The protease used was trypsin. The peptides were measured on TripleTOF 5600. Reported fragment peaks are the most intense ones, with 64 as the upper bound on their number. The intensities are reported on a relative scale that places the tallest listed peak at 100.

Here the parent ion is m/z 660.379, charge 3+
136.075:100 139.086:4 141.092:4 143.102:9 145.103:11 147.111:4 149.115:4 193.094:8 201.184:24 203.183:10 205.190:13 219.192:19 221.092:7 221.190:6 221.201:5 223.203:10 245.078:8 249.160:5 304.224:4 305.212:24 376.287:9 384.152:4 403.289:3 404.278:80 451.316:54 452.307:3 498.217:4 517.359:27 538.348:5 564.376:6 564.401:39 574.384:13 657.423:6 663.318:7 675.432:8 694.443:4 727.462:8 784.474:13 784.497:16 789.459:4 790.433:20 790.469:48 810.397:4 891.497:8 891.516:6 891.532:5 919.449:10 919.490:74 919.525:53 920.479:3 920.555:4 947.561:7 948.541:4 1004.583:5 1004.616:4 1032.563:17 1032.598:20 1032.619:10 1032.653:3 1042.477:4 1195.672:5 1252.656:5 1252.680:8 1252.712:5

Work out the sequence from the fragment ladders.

With a charge of 3+, the precursor at m/z 660.379 amounts to 1978.115 Da as a neutral molecule.

From a start of water plus a proton (19.018), the y ions read from the C-terminal end:
y1 451.316: +432.298 = K(+304.21)
y2 564.401: +113.085 = L/I
y3 727.462: +163.061 = Y
y4 784.497: +57.035 = G
y5 947.561: +163.064 = Y
The whole peptide (MH+) lies 1031.56 above the last y ion, matching an unassigned stretch

b ladder as read from the N-terminus, with a proton (1.007) as the base:
b1 404.278: +403.271 = V with the terminal +304.21
b2 517.359: +113.081 = L/I
b3 574.384: +57.025 = G
b4 675.432: +101.048 = T
b5 790.469: +115.037 = D
b7 1032.598: +242.129 = possibly E + L/I (order not shown)
b8 1195.672: +163.074 = Y
b9 1252.680: +57.008 = G
Step from the final b ion to the whole peptide (MH+ - H2O): 708.43 = an unassigned stretch

From these steps alone: (itraq8)-VLGTD[gap 242.129]YGYLK(itraq8). L stands for leucine or isoleucine, which have the same mass.

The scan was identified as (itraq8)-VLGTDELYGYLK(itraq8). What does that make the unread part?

EL accounts for the 242.129 gap (calc. 242.127).
Calculated mass 1978.124 Da; observed 1978.115 Da.

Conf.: 0.99
Identified fragments:
| m/z | ion |
|---|---|
| 136.075 | imm. Y |
| 221.092 | int(YG) |
| 245.078 | int(DE) |
| 305.212 | cleaved tag |
| 376.287 | a1 |
| 384.152 | int(YGY) |
| 404.278 | b1 |
| 451.316 | y1 |
| 517.359 | b2 |
| 564.401 | y2 |
| 574.384 | b3 |
| 657.423 | b4-H2O |
| 675.432 | b4 |
| 727.462 | y3 |
| 784.497 | y4 |
| 790.469 | b5 |
| 919.490 | b6 |
| 947.561 | y5 |
| 1032.598 | b7 |
| 1195.672 | b8 |
| 1252.680 | b9 |